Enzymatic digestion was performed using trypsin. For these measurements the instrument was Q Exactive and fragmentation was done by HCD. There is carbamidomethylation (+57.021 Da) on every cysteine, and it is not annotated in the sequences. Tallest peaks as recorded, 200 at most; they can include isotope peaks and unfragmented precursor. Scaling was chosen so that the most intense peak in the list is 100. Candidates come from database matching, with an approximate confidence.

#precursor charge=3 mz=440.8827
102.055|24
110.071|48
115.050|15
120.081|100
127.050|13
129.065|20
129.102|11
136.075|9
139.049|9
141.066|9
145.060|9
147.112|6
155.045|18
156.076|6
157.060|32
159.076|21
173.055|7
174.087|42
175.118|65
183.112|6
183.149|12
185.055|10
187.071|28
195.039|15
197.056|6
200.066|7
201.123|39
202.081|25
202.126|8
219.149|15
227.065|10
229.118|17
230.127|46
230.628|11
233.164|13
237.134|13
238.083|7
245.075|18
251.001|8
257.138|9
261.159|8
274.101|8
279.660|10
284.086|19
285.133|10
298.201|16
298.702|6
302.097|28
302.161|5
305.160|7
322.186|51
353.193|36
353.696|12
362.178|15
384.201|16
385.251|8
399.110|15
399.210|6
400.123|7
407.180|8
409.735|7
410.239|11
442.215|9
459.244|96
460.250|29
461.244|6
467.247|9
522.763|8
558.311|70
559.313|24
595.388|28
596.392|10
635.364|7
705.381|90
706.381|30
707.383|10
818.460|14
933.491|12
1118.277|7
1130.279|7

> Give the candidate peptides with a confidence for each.
1. NSGEDIFVHFR (confident, 99%)

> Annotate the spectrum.
120.08 immonium F, 459.24 y3, 705.38 y5, 558.31 y4, 175.12 y1, 322.19 y2, 110.07 immonium H, 230.13 y3(2+), 174.09 a2, 201.12 DI-CO internal, 353.19 y5(2+), 706.38 y5 isotope, 460.25 y3 isotope, 187.07 GE internal, 302.10 GED internal, 202.08 b2, 102.06 immonium E, 559.31 y4 isotope, 159.08 GE-CO internal, 284.09 GED-H2O internal, 245.08 ED internal, 229.12 DI internal, 384.20 FVH internal, 818.46 y6, 127.05 SG-H2O internal, 233.16 IF-CO internal, 237.13 VH internal, 933.49 y7, 353.70 y5(2+) isotope, 230.63 y3(2+) isotope, 185.06 b2-NH3, 279.66 y4(2+), 707.38 y5 2nd isotope, 227.07 ED-H2O internal, 285.13 HF internal, 467.25 y7(2+), 257.14 HF-CO internal, 145.06 SG internal, 522.76 y8-H2O(2+), 202.13 DI-CO internal isotope, 274.10 SGE internal, 261.16 IF internal, 305.16 y2-NH3, 409.74 y6(2+)

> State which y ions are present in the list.
y1, y2, y3, y4, y5, y6 and y7.

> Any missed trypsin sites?
None present.

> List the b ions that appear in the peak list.
b2.

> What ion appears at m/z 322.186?
m/z 322.186: y2, the last 2 residues (FR), charge 1+.